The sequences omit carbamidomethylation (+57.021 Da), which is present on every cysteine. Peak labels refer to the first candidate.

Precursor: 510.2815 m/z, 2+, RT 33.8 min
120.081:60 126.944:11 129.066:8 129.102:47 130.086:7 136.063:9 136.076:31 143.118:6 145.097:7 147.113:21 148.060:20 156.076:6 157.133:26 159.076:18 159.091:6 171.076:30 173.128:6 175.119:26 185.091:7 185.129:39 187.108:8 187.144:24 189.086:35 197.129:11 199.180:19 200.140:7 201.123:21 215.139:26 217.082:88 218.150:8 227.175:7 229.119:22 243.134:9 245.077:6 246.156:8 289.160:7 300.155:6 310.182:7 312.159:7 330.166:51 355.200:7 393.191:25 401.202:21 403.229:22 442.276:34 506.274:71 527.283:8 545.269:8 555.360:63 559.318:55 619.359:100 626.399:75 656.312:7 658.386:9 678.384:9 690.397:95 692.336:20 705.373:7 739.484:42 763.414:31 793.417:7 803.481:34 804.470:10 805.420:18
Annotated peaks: y1 = 175.119, y2 = 246.156, y3 = 393.191, y4 = 506.274, y5 = 619.359, y5(2+) = 310.182, y6 = 690.397, y7 = 803.481, b2 = 217.082, b3 = 330.166, b4 = 401.202, y4-CH4SO = 442.276, y5-CH4SO = 555.360, y6-CH4SO = 626.399, y7-CH4SO = 739.484, b3-H2O = 312.159, a2 = 189.086, internal DLA = 300.155
Candidates:
1. TDLALIM[Oxidation]AR [0.99]
Formula: C43H78N12O14S; Precursor mass error: +0.3 ppm; Matched intensity: 51%; Backbone bonds with an ion: 7 of 8; Taxon: Stylophora pistillata; Observed mass: 1018.548 Da; Stretches of unproven order: T1-D2

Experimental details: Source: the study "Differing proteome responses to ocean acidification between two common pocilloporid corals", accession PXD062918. Material from Stylophora pistillata was analysed. Tissue lysed in 5% SDS buffer with grinding and sonication, reduced (DTT), alkylated (IAA), ethanol-precipitated, digested with trypsin, C18 SPE desalted; label-free LC-MS/MS on Q Exactive HF (P. damicornis) and Orbitrap Fusion Lumos. Conditions of this sample: material: whole body tissue; treatment: seawater pCO2 ~940 ppm; time: 62 days; medium: seawater at 28 C; method: Q Exactive HF, label-free. Digestion protease: trypsin. Fragmentation technique: HCD.